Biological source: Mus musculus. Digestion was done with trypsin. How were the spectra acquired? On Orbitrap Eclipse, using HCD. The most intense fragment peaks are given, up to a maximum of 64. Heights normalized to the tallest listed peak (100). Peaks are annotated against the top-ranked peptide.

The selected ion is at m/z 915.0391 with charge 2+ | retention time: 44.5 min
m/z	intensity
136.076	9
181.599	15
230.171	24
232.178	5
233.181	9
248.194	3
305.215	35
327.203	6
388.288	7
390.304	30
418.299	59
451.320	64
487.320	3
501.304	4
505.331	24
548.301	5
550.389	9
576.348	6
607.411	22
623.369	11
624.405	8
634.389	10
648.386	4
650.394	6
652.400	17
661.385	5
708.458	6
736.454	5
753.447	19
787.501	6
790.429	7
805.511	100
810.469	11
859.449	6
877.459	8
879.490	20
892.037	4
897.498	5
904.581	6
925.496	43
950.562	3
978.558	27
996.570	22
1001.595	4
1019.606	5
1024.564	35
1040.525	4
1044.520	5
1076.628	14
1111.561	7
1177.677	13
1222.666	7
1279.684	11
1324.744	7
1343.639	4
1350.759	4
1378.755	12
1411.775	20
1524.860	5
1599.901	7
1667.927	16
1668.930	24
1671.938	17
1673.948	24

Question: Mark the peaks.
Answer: 451.320 y1; 550.389 y2; 607.411 y3; 708.458 y4; 805.511 y5; 904.581 y6; 1019.606 y7; 1076.628 y8; 1177.677 y9; 1324.744 y10; 1411.775 y11; 418.299 b1; 505.331 b2; 652.400 b3; 753.447 b4; 810.469 b5; 925.496 b6; 1024.564 b7; 1222.666 b9; 1279.684 b10; 1378.755 b11; 787.501 y5-H2O; 1001.595 y7-H2O; 501.304 y7-H2O 2+; 487.320 b2-H2O; 634.389 b3-H2O; 390.304 a1; 624.405 a3; 897.498 a6; 996.570 a7; 1350.759 a11; 305.215 cleaved tag

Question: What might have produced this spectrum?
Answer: [TMTpro]-ISFTGS[Formyl]VPTGVK[TMTpro]
Estimated confidence: good